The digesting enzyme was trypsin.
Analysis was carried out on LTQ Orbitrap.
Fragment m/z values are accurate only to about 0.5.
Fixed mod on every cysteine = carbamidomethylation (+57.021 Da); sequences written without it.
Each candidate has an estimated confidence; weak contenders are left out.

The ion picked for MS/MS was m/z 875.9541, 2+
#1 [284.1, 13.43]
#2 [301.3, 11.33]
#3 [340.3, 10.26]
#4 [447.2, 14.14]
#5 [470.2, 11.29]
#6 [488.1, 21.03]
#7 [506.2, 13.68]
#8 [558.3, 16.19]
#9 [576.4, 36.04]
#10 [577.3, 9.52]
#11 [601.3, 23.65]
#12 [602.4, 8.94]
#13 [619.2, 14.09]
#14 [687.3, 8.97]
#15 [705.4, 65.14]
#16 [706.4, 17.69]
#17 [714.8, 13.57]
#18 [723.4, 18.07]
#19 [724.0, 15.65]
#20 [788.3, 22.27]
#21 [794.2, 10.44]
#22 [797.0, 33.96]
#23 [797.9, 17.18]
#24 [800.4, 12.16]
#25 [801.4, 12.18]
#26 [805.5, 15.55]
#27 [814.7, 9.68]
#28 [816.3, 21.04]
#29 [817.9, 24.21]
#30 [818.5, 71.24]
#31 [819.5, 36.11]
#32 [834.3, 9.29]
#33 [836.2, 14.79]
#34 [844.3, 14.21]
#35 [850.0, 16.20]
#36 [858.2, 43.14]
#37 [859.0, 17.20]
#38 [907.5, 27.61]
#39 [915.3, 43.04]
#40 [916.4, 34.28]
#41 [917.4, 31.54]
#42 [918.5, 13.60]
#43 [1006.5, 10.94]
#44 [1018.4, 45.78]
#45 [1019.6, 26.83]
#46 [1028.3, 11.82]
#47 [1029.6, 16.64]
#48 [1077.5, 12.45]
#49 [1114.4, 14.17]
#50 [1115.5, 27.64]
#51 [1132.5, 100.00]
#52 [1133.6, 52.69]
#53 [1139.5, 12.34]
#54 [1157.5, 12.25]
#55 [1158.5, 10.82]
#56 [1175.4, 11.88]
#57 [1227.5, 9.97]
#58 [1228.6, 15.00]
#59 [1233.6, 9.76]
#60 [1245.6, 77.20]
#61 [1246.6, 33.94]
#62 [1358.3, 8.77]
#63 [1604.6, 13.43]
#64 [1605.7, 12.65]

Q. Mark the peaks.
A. y2 = 284.1 | y3 = 447.2 | y4 = 576.4 | y5 = 705.4 | y6 = 818.5 | y7 = 917.4 | y8 = 1018.4 | y9 = 1132.5 | y10 = 1245.6 | y12^2 = 723.4 | y13^2 = 797.0 | b5 = 506.2 | b6 = 619.2 | b8 = 834.3 | b14 = 1604.6 | y5-18 = 687.3 | y6-18 = 800.4 | y6-17 = 801.4 | y9-17 = 1115.5 | y10-17 = 1228.6 | b5-18 = 488.1 | b6-18 = 601.3 | b10-17 = 1029.6 | b11-18 = 1157.5 | y4 iso1 = 577.3 | b6-18 iso1 = 602.4 | y5 iso1 = 706.4 | y6 iso1 = 819.5 | y7 iso1 = 918.5 | y8 iso1 = 1019.6 | y9 iso1 = 1133.6 | b11-18 iso1 = 1158.5 | y10 iso1 = 1246.6 | b14 iso1 = 1605.7

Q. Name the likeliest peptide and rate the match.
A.
  SAFSLLNTVLEEYHK 99%

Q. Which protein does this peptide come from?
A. NTGP1 (Os01g0964000, A0A8J8YI16), residues 105 to 119.

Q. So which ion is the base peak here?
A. It is y9 at m/z 1132.5: the last 9 residues (NTVLEEYHK), charge 1+.